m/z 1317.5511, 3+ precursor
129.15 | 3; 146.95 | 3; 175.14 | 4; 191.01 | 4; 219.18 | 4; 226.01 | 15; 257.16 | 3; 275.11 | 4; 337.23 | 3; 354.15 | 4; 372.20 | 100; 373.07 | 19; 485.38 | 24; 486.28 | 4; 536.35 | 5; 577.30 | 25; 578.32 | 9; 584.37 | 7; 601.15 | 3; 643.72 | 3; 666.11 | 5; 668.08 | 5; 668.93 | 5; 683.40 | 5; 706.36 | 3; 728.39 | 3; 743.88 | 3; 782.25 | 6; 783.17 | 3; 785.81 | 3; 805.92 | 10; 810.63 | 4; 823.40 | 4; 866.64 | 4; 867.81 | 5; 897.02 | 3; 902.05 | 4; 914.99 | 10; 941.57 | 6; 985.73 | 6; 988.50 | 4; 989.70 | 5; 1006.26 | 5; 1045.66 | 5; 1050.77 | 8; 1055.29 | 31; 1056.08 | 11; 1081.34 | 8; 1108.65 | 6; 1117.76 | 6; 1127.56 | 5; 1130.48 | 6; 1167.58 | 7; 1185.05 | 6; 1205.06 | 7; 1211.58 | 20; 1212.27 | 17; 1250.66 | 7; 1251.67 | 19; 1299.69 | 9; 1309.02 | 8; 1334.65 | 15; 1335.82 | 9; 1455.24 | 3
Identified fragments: {"146.95": "y1", "275.11": "y2", "372.20": "y3", "485.38": "y4", "584.37": "y5", "683.40": "y6", "941.57": "y8", "1127.56": "y10", "219.18": "b2", "866.64": "b8", "728.39": "b13(2+)", "785.81": "b14(2+)", "914.99": "b16(2+)", "129.15": "y1-18", "257.16": "y2-18", "354.15": "y3-18", "191.01": "a2", "1211.58": "a11", "373.07": "y3+i", "486.28": "y4+i"}
Possible peptides: {"M(ox)APPPKEVEEDSEDEEMSEDEDDSSGEEEVVIPQK": "probable"}
Elemental formula: C160H248N38O74S2 | Theoretical neutral mass: 3949.6252 Da | Mass error: +1.6 ppm | Share of listed intensity explained: 42% | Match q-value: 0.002 | Protein match: Nucleolin (Ncl, P09405) | Residues: 17-51 | Organism: Mus musculus | Measured neutral mass: 3949.631 Da | Order not fixed by the main ion series: M1-A2, P3-V8, E9-E13, M17-S25, G26-E27

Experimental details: Origin (species): Mus musculus. The study examines the order of chromatin and transcription changes during X chromosome loss of activity, induced by doxycycline-driven Xist expression in female mouse embryonic stem cells. To find HDAC3 interaction partners, anti-FLAG immunoprecipitations from endogenously 3xFLAG-tagged HDAC3 cells were compared with untagged parental cells by label-free mass spectrometry, in five replicates each. Sample details: strain: TX1072 female embryonic stem cell line or derived clone; material: embryonic stem cell nuclear extract; extract: anti-FLAG immunoprecipitation, on-bead digest. The enzyme used for digestion was trypsin. The instrument in this experiment was Orbitrap Fusion; ions were fragmented by HCD. MS2 resolution: low (0.5 m/z tolerance).